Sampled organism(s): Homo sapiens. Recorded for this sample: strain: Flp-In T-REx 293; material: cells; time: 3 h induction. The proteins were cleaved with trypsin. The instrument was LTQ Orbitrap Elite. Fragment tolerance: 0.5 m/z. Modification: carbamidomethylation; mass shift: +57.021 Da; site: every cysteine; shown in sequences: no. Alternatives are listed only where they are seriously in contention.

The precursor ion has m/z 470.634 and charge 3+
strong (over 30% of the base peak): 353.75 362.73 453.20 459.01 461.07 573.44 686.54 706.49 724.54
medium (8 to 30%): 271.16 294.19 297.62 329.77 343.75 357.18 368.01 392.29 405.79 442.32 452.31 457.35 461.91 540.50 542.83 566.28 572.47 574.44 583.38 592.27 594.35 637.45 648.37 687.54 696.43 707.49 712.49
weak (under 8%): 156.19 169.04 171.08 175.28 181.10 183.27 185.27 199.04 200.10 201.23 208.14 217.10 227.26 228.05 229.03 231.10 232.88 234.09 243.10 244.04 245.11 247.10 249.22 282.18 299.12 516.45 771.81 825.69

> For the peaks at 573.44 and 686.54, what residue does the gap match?
Delta = 113.10; match: leucine or isoleucine (L/I) (residue mass 113.08).

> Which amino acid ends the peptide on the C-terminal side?
Arginine, symbol R.

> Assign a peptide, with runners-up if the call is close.
* K[Label:2H(4)]QVVNIPSFIVR[Label:13C(6)] (95%)

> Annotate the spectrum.
y4 540.50; y6 724.54; y6(2+) 362.73; b5 573.44; b6 686.54; b6(2+) 343.75; b7(2+) 392.29; b4-NH3 442.32; b10(2+) or y10-H2O(2+) 566.28; b5 isotope 574.44; b6 isotope 687.54

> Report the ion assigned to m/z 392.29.
The peak at m/z 392.29 belongs to b7(2+), i.e. the first 7 residues (KQVVNIP), charge 2+.

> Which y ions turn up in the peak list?
y4 and y6.

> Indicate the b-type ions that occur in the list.
b5, b6 and b7.